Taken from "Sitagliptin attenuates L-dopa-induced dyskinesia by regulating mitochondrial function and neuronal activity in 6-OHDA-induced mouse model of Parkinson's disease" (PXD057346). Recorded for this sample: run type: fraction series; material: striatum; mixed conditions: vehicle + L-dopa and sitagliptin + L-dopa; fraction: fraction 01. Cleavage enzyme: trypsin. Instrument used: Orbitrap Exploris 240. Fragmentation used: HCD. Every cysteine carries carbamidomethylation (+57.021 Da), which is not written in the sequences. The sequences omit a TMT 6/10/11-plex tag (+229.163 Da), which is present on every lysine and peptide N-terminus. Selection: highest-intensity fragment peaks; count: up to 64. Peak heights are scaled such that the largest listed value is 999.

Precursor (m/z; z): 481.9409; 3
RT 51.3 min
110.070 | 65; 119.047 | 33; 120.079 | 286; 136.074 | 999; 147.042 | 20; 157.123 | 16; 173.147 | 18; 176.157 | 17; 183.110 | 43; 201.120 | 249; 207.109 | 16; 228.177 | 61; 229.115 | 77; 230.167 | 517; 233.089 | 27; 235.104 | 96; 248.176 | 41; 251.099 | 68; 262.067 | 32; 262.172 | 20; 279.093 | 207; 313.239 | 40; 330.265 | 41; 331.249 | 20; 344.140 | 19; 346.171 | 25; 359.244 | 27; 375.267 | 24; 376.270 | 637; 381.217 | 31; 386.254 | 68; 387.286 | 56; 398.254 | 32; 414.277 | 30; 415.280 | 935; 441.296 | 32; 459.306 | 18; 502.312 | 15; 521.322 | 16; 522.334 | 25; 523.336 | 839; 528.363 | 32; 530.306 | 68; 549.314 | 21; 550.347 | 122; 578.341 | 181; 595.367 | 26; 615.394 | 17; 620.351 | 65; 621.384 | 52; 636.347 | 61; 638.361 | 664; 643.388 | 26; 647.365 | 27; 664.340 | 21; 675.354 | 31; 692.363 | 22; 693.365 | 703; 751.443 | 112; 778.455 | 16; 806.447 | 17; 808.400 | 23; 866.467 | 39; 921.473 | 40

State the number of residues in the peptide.
Number of residues: 9.

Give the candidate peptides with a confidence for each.
1) SVYGGLN(+0.98)FK	98%

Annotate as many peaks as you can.
376.270 → y1
523.336 → y2
262.172 → y2^2+
638.361 → y3
751.443 → y4
636.347 → b4
693.365 → b5
806.447 → b6
921.473 → b7
359.244 → y1-17
620.351 → y3-18
398.254 → b2-18
675.354 → b5-18
778.455 → a6
201.120 → int. LN(+0.98)-28
229.115 → int. LN(+0.98)
120.079 → imm(F)
136.074 → imm(Y)
230.167 → cleaved tag

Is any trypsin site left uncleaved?
Count: 0.

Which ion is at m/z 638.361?
It is y3 at m/z 638.361: the last 3 residues (NFK), charge 1+.